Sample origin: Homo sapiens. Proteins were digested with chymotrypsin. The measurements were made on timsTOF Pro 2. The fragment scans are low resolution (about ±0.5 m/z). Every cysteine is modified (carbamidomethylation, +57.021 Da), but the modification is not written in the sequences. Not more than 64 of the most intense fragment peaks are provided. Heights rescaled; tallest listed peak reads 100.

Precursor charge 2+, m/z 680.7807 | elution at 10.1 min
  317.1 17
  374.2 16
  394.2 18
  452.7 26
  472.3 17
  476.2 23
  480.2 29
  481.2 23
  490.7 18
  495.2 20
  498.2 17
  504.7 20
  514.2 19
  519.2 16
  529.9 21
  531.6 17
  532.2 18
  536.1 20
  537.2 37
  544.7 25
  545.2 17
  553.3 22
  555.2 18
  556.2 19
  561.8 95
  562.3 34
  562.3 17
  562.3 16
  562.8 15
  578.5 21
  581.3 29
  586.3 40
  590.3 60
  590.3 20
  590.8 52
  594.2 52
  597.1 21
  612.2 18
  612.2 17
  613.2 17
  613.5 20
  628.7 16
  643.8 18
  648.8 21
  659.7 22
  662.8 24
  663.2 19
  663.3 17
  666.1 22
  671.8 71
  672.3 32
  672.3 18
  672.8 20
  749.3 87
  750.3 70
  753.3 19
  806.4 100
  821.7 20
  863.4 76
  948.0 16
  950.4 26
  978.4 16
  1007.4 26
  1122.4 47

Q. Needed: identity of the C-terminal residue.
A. Y (tyrosine).

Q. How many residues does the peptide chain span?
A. 16 amino acid residues.

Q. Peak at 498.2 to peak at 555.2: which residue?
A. For a gap of 57.0, the match is glycine (G), with residue mass 57.0.

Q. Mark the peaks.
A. 806.4 [b10] | 561.8 [b14^2+] | 749.3 [b9] | 863.4 [b11] | 671.8 [precursor-18^2+] | 590.3 [b15^2+] | 594.2 [y7-18] | 1122.4 [b14] | 586.3 [b8] | 537.2 [y6-18] | 480.2 [y5-18] | 1007.4 [b13] | 950.4 [b12] | 555.2 [y6] | 612.2 [y7] | 498.2 [y5] | 472.3 [b6]

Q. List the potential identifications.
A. GGSRGGGGYGGSGDGY
Match confidence: 0.99